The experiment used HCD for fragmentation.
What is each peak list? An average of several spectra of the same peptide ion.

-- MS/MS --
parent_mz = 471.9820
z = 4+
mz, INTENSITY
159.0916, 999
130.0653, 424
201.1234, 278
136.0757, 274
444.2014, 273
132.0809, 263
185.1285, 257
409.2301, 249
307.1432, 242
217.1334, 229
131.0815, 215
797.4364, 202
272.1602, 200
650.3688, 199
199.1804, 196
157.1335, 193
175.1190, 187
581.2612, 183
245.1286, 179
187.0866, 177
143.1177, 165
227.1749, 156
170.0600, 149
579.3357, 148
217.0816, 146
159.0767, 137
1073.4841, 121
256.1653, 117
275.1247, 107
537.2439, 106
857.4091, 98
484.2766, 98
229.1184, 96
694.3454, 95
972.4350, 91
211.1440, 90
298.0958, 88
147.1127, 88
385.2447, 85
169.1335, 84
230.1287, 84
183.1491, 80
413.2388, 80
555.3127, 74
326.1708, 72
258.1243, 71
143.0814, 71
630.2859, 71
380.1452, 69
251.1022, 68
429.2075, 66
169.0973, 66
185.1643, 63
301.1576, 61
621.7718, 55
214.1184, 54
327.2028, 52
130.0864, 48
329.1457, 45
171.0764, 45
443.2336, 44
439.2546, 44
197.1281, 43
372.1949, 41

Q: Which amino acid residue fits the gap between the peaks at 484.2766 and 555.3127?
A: The gap is 71.0361, which matches alanine (A), residue mass 71.0371.

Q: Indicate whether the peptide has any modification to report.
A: Yes. To be listed: carbamidomethylation on C15.

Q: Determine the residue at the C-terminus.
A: Lysine, i.e. K.

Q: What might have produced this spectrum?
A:
1. LADIAAAWTDYLHHC(cam)K (prob. 0.99)

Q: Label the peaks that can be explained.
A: y1 (147.1127); y2 (307.1432); y3 (444.2014); y4 (581.2612); y5 (694.3454); y6 (857.4091); y6^2 (429.2075); y7 (972.4350); y8 (1073.4841); y8^2 (537.2439); y9^2 (630.2859); b2 (185.1285); b4 (413.2388); b5 (484.2766); b6 (555.3127); y1-NH3 (130.0864); y9-NH3^2 (621.7718); a2 (157.1335); a3 (272.1602); a4 (385.2447); int AA (143.0814); int DI-CO (201.1234); int AAA (214.1184); int TD (217.0816); int DI (229.1184); int AW-CO (230.1287); int IAA (256.1653); int AW (258.1243); int HH (275.1247); int HC(cam) (298.0958); int IAAA (327.2028); int TDY (380.1452); Imm-Y (136.0757); Imm-W (159.0916)